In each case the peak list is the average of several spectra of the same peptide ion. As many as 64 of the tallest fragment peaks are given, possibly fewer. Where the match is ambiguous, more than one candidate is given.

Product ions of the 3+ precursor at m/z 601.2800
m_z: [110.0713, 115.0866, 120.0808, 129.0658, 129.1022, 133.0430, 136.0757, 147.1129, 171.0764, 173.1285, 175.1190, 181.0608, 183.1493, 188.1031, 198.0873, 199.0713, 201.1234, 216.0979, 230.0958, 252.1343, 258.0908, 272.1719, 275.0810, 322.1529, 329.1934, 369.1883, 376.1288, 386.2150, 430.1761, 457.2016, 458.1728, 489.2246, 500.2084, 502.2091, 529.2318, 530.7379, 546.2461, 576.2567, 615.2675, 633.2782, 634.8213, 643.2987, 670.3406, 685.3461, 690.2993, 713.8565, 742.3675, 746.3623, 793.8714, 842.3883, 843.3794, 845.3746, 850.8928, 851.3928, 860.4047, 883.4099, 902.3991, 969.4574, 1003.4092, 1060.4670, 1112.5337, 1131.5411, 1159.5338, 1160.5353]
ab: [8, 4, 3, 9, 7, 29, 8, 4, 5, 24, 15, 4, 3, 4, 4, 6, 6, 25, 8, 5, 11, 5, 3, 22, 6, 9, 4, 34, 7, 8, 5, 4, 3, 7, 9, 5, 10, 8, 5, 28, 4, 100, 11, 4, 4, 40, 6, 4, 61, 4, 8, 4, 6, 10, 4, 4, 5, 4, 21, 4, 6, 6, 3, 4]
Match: TNC(+57.02)SARPIC(+57.02)VPC(+57.02)PGGR (almost certain, 99%)
Modifications: carbamidomethylation on C3, carbamidomethylation on C9 and carbamidomethylation on C12
Molecular formula: C71H120N26O23S3
Intensity explained: 66%
Stretches of unproven order: P7-I8, P13-G15
Labelled peaks:
C(cam) immonium	133.0430
y1	175.1190
a2	188.1031
b2-H2O	198.0873
b2-NH3	199.0713
b2	216.0979
int(PC(+57.02)-CO)	230.0958
int(PC(+57.02))	258.0908
int(NC(+57.02))	275.0810
y6++	322.1529
y4-NH3	369.1883
b3	376.1288
y4	386.2150
b9++	530.7379
y5	546.2461
y11++	634.8213
y6	643.2987
y12++	670.3406
b6	690.2993
y13++	713.8565
y7	742.3675
y14++	793.8714
y15++	850.8928
y15++ iso1	851.3928
b8-NH3	883.4099
y8	902.3991
b9	1060.4670
y10	1112.5337
a10	1131.5411
b10	1159.5338
b10 iso1	1160.5353

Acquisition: Organism: Homo sapiens. The fragments were produced by HCD.